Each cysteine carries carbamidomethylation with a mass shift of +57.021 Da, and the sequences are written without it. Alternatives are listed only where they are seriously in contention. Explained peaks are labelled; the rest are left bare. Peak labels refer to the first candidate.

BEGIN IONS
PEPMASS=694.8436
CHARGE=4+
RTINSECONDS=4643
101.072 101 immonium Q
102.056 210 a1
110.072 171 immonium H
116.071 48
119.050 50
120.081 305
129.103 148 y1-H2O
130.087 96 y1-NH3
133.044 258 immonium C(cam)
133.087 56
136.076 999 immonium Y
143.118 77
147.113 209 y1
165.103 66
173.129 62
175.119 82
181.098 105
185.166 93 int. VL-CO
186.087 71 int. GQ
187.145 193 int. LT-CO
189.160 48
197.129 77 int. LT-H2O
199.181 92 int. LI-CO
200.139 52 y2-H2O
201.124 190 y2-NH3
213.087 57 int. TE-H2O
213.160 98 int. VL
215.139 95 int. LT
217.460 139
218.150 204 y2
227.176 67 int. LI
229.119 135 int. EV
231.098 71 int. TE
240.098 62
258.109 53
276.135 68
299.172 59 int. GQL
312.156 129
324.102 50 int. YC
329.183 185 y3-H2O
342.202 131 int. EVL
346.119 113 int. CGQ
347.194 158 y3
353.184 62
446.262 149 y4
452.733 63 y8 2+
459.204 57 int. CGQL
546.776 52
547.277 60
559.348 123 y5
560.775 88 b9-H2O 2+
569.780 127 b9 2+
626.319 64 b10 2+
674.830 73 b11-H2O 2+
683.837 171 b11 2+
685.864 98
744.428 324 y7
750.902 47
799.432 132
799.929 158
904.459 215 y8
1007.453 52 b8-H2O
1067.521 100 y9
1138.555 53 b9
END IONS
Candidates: {"ENSK[GG]HSEVLIDLTEYCGQLVEAK": "very strong"}
Mods: a diglycine remnant of ubiquitin on K4; Calculated monoisotopic mass: 2775.3385 Da; Precursor mass error: +2.4 ppm; From protein: WD and tetratricopeptide repeats protein 1 (WDTC1, Q8N5D0); Taxon: Homo sapiens; Neutral mass: 2775.345 Da

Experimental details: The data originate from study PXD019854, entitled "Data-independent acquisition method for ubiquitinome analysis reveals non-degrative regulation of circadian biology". Source organism: Homo sapiens. Sample conditions: strain: U2OS; material: cells; treatment: MG132 (proteasome inhibitor); dose: 10 µM; time: 4 h; medium: DMEM with 10% fetal bovine serum; extract: diGly (K-ε-GG) antibody enrichment; fraction: pool P2. Digestion enzyme: trypsin. Data were collected with HCD fragmentation on Q Exactive.